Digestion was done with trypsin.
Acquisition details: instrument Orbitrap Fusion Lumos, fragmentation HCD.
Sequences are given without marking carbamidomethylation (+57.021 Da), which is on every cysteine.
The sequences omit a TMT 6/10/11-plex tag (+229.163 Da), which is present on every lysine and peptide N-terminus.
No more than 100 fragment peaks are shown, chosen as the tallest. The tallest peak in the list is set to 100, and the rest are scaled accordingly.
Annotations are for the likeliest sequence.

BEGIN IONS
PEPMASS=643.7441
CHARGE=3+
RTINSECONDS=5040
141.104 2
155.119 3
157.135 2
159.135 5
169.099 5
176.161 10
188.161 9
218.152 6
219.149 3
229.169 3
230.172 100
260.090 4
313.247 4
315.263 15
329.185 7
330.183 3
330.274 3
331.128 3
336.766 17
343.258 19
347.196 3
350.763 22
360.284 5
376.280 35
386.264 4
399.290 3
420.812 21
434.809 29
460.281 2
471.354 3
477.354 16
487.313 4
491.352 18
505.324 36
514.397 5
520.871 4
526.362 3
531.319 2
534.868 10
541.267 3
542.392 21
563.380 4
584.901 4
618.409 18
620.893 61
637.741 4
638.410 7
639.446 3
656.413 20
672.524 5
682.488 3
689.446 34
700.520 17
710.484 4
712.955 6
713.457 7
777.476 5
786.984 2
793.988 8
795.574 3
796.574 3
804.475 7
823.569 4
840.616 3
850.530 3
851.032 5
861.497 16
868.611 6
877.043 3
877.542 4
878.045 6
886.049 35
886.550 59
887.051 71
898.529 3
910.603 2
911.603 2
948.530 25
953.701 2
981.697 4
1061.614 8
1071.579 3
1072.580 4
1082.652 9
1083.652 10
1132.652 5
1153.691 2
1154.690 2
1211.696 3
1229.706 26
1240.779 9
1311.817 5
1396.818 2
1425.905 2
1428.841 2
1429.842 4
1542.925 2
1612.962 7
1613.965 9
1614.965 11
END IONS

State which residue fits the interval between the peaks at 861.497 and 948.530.
The spacing of 87.033 matches serine (S), whose residue mass is 87.032.

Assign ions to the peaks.
376.280 y1 +K, 505.324 y2 +E, 618.409 y3 +L, 689.446 y4 +A, 804.475 y5 +D, 861.497 y6 +G, 948.530 y7 +S, 1061.614 y8 +L, 1132.652 y9 +A, 1229.706 y10 +P, 793.988 y11++ +K, 343.258 b1 +L, 700.520 b2 +K, 350.763 b2++, 399.290 b3++ +P, 868.611 b4 +A, 434.809 b4++, 981.697 b5 +L, 491.352 b5++, 534.868 b6++ +S, 563.380 b7++ +G, 1240.779 b8 +D, 620.893 b8++, 1311.817 b9 +A, 656.413 b9++, 712.955 b10++ +L, 777.476 b11++ +E, 487.313 y2-H2O, 1211.696 y10-H2O, 315.263 a1, 672.524 a2, 840.616 a4, 953.701 a5, 637.741 p-H2O+++, 141.104 int PA-CO, 169.099 int PA, 260.090 int SGD, 329.185 int ALSG, 331.128 int SGDA, 526.362 int KPA, 541.267 int PALSGD, 639.446 int KPAL, 230.172 whole tag, 713.457 b10++ isotope

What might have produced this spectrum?
  LKPALSGDALEK, secure, 99%

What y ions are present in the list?
y1, y2, y3, y4, y5, y6, y7, y8, y9, y10 and y11.

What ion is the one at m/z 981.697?
The m/z 981.697 peak is b5, meaning the first 5 residues (LKPAL), charge 1+.

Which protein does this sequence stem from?
Cobalamin B12-binding domain protein (Dhaf_0720, B8FVZ8), residues 77 to 88.

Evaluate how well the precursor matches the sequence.
The calculated m/z is 643.7378, so the error is +9.8 ppm.